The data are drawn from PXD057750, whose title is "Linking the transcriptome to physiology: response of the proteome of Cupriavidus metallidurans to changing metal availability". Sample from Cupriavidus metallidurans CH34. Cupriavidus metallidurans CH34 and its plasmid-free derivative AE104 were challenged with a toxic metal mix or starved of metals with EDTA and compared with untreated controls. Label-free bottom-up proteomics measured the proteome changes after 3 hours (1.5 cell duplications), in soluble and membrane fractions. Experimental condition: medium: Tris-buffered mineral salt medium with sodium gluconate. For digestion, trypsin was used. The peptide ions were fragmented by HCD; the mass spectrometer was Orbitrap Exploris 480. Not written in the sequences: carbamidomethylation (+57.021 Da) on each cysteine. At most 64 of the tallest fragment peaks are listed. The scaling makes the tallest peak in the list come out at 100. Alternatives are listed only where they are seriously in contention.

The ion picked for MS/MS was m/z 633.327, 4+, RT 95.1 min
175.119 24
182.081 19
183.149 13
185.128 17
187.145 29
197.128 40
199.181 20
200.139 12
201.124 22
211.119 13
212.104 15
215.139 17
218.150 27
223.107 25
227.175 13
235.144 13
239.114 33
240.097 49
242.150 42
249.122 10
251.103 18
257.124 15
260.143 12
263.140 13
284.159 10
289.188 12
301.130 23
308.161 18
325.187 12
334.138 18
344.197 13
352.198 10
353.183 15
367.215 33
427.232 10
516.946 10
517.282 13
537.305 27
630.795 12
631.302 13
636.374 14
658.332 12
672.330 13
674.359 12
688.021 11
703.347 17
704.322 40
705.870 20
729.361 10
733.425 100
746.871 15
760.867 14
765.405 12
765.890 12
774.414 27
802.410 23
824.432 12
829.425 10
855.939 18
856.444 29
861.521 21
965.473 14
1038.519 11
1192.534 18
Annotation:
187.145 → internal-LT-CO
197.128 → internal-PV
200.139 → y2-H2O
201.124 → y2-NH3
215.139 → internal-LT
218.150 → y2
223.107 → internal-SY-CO
235.144 → internal-YV-CO
239.114 → b2-H2O
240.097 → b2-NH3
242.150 → internal-QL
249.122 → internal-FT
251.103 → internal-SY
257.124 → b2
260.143 → internal-MK
263.140 → internal-YV
289.188 → y3
301.130 → internal-YH
344.197 → internal-PVF
352.198 → b3-H2O
353.183 → b3-NH3
367.215 → y7^2
537.305 → y5
630.795 → b11-H2O^2
631.302 → b11-NH3^2
636.374 → y6
658.332 → y17^3
703.347 → b6-H2O
704.322 → b6-NH3
705.870 → y13^2
733.425 → y7
760.867 → b13-H2O^2
765.405 → y14-H2O^2
765.890 → y14-NH3^2
774.414 → y14^2
802.410 → b7-H2O
855.939 → y15^2
856.444 → y15^2 13C
861.521 → y8
965.473 → b8-H2O
Peptide candidates:
#1 QQLTSYVYHTGM[Oxidation]IMKPVFTAAK, 0.55
#2 QQLTSYVYHTGMIM[Oxidation]KPVFTAAK, 0.45
Species: Cupriavidus metallidurans